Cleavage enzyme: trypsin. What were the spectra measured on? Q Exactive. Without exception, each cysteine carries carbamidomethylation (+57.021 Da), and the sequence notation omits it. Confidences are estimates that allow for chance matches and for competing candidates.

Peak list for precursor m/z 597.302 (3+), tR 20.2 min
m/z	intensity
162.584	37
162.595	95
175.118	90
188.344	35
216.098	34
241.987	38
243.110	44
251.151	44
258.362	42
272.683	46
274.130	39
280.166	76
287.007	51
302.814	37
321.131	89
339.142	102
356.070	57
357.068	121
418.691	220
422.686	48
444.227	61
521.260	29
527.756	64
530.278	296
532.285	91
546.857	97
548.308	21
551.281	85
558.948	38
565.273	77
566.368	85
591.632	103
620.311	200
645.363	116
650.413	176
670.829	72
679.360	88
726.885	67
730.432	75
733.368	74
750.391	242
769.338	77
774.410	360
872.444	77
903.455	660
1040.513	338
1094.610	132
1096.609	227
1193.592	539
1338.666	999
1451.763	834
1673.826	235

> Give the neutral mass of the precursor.
From (m/z − 1.00728) × 3 we get 1788.884 Da.

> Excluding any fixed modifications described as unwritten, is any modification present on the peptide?
Negative.

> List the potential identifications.
NSHLVGAAHEELQQTR (99%)

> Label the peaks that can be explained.
175.118 [y1]; 532.285 [y4]; 645.363 [y5]; 774.410 [y6]; 903.455 [y7]; 1040.513 [y8]; 620.311 [y11++]; 1338.666 [y12]; 1451.763 [y13]; 530.278 [y14+++]; 339.142 [b3]; 679.360 [b7]; 750.391 [b8]; 444.227 [b9++]; 321.131 [b3-H2O]; 733.368 [b8-NH3]; 591.632 [parent-NH3+++]; 251.151 [HL internal]